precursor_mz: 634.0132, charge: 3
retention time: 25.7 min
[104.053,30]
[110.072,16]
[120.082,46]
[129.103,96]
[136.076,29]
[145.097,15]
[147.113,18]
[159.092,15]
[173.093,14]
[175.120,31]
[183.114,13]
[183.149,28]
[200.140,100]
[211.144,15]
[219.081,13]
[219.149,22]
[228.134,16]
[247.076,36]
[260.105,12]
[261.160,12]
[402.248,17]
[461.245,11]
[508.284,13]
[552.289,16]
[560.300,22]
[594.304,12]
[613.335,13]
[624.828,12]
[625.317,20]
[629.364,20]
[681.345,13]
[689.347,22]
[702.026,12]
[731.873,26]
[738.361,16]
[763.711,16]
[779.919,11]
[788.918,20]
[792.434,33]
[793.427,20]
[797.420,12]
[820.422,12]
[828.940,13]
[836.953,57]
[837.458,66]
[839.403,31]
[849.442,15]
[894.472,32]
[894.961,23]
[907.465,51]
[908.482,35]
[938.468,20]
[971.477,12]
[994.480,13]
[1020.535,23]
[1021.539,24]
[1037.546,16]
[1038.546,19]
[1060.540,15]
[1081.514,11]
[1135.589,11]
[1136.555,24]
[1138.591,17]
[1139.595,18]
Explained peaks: y1 +K at 147.113, y2 +N at 261.160, y9 at 1060.540, y12 2+ +TSI at 681.345, y13 2+ +T at 731.873, y15 2+ +PL at 836.953, b2 +NI at 228.134, b15 2+ at 820.422, y1-H2O at 129.103, y3-NH3 2+ at 173.093, y8-H2O at 971.477, y14-NH3 2+ at 779.919, a2 at 200.140, y15 2+ 13C at 837.458
Matches:
1) NIPLTTSIADLNRETNK: high, 90%
Modifications: none; Matched intensity: 31%; Backbone bonds with an ion: 6 of 16; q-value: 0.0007; Protein: succinate dehydrogenase (DEACI_2531, A0A8S0WZ93); Taxon: Acididesulfobacillus acetoxydans; Neutral mass: 1899.018 Da; Residues whose order the peaks leave open: N1-I2, P3-L4, T6-I8, A9-T15

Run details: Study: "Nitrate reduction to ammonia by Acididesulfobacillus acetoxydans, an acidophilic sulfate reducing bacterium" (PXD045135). The sample derives from Acididesulfobacillus acetoxydans. Sample conditions: strain: DSM 29876; material: cells; medium: anoxic basal medium with glycerol and yeast extract; time: mid-exponential phase; treatment: nitrate as electron acceptor (20 mM nitrate). Protease: trypsin. Measured on Orbitrap Exploris 480 (HCD).